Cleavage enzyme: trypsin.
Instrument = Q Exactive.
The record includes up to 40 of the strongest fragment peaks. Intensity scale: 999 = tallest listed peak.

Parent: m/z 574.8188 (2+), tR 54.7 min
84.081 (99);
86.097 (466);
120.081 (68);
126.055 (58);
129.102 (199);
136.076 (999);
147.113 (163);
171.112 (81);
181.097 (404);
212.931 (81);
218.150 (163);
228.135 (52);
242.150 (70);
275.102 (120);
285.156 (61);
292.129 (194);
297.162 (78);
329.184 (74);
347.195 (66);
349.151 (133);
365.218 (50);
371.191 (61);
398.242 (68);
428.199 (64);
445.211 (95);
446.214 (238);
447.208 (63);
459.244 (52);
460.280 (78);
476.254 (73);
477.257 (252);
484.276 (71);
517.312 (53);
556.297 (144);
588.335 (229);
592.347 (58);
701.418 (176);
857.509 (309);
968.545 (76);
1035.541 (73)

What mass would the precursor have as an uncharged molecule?
Using (m/z − 1.00728) × 2, the mass is 1147.623 Da.

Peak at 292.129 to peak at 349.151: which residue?
That is a gap of 57.022, so it matches glycine (G) (residue mass 57.021).

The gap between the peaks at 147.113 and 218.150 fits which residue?
The gap is 71.037, which matches alanine (A), residue mass 71.037.

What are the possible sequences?
YQGVIGALEAK, 99%

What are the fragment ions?
immonium K-NH3 84.081, immonium L/I 86.097, y1-H2O 129.102, immonium Y 136.076, y1 147.113, internal IG 171.112, y2 218.150, internal IGA 242.150, b2-NH3 275.102, internal QGV 285.156, b2 292.129, y3-H2O 329.184, y3 347.195, b3 349.151, internal GALE 371.191, internal QGVI 398.242, y4 460.280, y6 588.335, y7 701.418, y9 857.509, y10-NH3 968.545